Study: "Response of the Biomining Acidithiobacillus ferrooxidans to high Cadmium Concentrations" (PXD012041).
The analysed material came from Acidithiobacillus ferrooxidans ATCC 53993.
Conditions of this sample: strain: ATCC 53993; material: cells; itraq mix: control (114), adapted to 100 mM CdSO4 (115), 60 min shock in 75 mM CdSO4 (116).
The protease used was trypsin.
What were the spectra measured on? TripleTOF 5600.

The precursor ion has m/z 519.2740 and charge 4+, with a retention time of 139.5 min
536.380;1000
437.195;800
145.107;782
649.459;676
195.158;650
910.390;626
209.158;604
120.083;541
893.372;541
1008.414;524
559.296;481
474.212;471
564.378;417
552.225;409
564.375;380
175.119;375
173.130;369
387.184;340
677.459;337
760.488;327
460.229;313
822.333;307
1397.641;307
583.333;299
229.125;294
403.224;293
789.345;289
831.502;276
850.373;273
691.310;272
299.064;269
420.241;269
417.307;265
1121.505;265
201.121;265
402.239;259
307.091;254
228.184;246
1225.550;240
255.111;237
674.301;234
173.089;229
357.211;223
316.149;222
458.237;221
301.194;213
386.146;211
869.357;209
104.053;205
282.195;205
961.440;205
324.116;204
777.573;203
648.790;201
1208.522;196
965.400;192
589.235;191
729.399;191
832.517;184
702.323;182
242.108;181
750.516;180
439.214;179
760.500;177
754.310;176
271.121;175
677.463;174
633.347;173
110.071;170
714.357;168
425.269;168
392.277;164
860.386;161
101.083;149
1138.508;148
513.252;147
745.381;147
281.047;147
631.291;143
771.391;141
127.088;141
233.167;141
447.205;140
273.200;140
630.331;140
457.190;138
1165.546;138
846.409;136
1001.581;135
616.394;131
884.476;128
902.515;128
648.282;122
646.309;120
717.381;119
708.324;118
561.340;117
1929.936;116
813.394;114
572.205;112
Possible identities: {"[iTRAQ4plex]-K[iTRAQ4plex]FLTASLDAMRDIC[Methylthio]R": 0.50, "[iTRAQ4plex]-K[iTRAQ4plex]FLTASIDAMRDIC[Methylthio]R": 0.50}
The I/L forms fit the peaks equally well.
Measured neutral mass: 2073.067 Da
Annotation (top candidate):
m/z 104.053: Imm-M
m/z 120.083: Imm-F
m/z 175.119: y1
m/z 209.158: b1++
m/z 307.091: y2-NH3
m/z 316.149: int SLD
m/z 324.116: y2
m/z 387.184: int ASLD
m/z 417.307: b1
m/z 425.269: b5++
m/z 437.195: y3
m/z 474.212: int DAMR
m/z 536.380: a2
m/z 552.225: y4
m/z 564.375: b2
m/z 648.790: y11++
m/z 649.459: a3
m/z 677.459: b3
m/z 691.310: y5-NH3
m/z 708.324: y5
m/z 760.500: b4-H2O
m/z 822.333: y6-NH3
m/z 832.517: b5-NH3
m/z 893.372: y7-NH3
m/z 910.390: y7
m/z 1008.414: y8-NH3
m/z 1121.505: y9-NH3
m/z 1138.508: y9
m/z 1208.522: y10-NH3
m/z 1225.550: y10
m/z 1397.641: y12